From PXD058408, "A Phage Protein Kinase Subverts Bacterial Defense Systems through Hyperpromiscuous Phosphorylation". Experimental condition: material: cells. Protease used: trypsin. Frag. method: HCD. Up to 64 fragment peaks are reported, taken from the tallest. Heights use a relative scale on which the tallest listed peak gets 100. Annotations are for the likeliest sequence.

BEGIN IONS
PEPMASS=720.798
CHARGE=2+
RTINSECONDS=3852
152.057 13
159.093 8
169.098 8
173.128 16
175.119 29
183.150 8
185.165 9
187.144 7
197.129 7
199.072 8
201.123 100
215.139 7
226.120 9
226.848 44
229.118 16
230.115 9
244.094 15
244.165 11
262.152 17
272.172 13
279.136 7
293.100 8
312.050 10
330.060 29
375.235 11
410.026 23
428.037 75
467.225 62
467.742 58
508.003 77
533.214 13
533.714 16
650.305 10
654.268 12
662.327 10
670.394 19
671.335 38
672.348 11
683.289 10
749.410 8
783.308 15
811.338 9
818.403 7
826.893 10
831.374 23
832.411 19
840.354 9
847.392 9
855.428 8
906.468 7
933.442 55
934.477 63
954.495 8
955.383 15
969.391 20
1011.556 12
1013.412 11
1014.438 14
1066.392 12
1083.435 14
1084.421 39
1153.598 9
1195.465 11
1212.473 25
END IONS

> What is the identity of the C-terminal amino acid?
R = arginine.

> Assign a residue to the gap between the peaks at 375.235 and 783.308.
Gap of 408.073 observed, consistent with residue mass 408.077 for cysteine (C) with glutathionylation.

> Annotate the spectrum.
201.12 a(2) | 1084.42 y(6) | 175.12 y(1) | 1212.47 y(7) | 969.39 y(5) | 262.15 y(2) | 229.12 b(2) | 533.71 y(6)-H2O²⁺ | 783.31 y(4) | 375.24 y(3) | 159.09 imm(W)

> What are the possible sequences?
DIQDWC(+305.07)ISR (0.90)

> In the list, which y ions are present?
y1, y2, y3, y4, y5, y6 and y7.

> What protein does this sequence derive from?
Valine--tRNA ligase (valS, Q8XCB3), residues 419 to 427.

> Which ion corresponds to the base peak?
Ion a(2) is the peak at m/z 201.123: the first 2 residues (DI), charge 1+, minus CO.

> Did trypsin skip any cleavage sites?
No, none.